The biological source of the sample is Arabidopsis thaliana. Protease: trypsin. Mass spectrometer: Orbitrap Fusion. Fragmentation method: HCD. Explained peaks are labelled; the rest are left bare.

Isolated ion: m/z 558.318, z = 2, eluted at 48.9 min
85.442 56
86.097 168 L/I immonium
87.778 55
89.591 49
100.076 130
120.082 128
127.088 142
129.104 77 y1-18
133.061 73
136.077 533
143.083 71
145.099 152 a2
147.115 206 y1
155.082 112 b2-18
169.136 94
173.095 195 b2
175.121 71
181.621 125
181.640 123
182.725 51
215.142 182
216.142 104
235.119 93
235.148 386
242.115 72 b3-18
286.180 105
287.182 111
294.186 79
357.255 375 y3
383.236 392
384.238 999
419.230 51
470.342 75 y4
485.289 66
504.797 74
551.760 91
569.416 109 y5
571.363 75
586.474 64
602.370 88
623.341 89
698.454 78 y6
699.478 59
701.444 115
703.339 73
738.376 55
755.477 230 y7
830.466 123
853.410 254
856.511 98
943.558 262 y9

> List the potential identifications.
{"ATSTGEVLPIK": 0.99}

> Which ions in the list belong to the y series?
y1, y3, y4, y5, y6, y7 and y9.

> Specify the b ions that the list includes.
b2.